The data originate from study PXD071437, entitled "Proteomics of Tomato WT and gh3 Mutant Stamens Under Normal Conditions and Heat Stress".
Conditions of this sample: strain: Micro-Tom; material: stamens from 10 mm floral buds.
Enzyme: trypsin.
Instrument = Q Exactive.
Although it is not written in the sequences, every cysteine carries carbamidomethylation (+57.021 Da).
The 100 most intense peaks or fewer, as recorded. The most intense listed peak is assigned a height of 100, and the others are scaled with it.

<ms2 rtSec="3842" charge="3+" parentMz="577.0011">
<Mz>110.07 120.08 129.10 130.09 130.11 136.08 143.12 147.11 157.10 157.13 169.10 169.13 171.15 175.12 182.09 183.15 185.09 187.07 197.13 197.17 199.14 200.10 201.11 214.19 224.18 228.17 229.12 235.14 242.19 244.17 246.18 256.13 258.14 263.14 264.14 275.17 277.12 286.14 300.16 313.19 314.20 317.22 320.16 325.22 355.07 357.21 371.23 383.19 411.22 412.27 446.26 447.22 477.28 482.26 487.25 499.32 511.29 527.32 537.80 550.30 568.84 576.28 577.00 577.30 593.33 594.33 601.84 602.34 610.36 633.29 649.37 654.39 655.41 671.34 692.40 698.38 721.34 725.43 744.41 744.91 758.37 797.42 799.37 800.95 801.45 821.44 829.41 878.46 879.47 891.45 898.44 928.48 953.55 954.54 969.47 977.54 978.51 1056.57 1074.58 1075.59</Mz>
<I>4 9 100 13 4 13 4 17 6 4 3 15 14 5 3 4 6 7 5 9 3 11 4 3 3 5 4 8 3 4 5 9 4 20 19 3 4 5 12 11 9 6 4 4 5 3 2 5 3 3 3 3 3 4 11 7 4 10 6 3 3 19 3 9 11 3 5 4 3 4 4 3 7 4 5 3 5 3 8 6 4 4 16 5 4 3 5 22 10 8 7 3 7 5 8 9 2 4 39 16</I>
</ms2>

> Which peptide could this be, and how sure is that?
KIDAVKPVGEVFEAVK (confidence 0.99)

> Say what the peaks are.
- 147.11: y(1)
- 246.18: y(2)
- 317.22: y(3)
- 446.26: y(4)
- 593.33: y(5)
- 692.40: y(6)
- 821.44: y(7)
- 411.22: y(7)++
- 878.46: y(8)
- 977.54: y(9)
- 1074.58: y(10)
- 537.80: y(10)++
- 601.84: y(11)++
- 744.41: y(14)++
- 800.95: y(15)++
- 242.19: b(2)
- 357.21: b(3)
- 527.32: b(5)
- 655.41: b(6)
- 568.84: b(11)++
- 129.10: y(1)-H2O
- 130.09: y(1)-NH3
- 228.17: y(2)-H2O
- 1056.57: y(10)-H2O
- 224.18: b(2)-H2O
- 698.38: b(13)-NH3++
- 214.19: a(2)
- 499.32: a(5)
- 577.00: precursor+++
- 286.14: internal DAV
- 300.16: internal IDA
- 325.22: internal VKP
- 383.19: internal PVGE
- 447.22: internal VFEA
- 482.26: internal PVGEV
- 120.08: immonium F
- 130.11: y(1)-H2O M+1
- 594.33: y(5) M+1
- 602.34: y(11)++ M+1
- 744.91: y(14)++ M+1
- 801.45: y(15)++ M+1
- 879.47: y(8) M+1
- 1075.59: y(10) M+1

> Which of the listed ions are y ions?
y1, y2, y3, y4, y5, y6, y7, y8, y9, y10, y11, y14 and y15.

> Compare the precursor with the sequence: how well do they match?
Taking 577.0013 as the calculated m/z, the error equals -0.4 ppm.